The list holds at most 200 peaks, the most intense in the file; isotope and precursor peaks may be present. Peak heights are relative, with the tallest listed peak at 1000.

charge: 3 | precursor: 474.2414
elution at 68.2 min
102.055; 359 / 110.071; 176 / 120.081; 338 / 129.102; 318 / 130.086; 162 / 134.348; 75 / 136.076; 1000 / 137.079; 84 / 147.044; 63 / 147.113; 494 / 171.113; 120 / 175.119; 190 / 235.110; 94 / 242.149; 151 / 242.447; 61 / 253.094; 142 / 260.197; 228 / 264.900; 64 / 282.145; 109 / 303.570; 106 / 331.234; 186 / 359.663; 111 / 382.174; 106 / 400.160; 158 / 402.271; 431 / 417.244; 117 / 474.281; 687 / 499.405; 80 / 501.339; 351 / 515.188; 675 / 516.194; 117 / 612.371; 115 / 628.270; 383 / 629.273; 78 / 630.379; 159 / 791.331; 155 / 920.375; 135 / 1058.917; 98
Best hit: DFHDIYEVAALK, confident
Molecular formula: C66H97N15O20; Calculated mass: 1419.7034 Da; Share of listed intensity explained: 78%; Bonds covered: 9 of 11; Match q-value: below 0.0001; Protein's organism: Bos taurus; Precursor neutral mass: 1419.702 Da; Order not shown by the fragments: D1-H3
Peak assignments: 102.055 -> imm E; 110.071 -> imm H; 120.081 -> imm F; 129.102 -> y1-H2O; 130.086 -> y1-NH3; 136.076 -> imm Y; 137.079 -> imm Y isotope; 147.113 -> y1; 171.113 -> internal VA; 235.110 -> a2; 242.149 -> internal VAA; 253.094 -> internal HD; 260.197 -> y2; 331.234 -> y3; 400.160 -> b3; 402.271 -> y4; 501.339 -> y5; 515.188 -> b4; 516.194 -> b4 isotope; 612.371 -> y6-H2O; 628.270 -> b5; 629.273 -> b5 isotope; 630.379 -> y6; 791.331 -> b6; 920.375 -> b7

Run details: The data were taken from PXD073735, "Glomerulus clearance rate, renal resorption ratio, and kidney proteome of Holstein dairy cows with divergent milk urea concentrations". The sample under study is from Bos taurus. Enzymatic digestion was performed using trypsin. The peptides were measured on Q Exactive HF.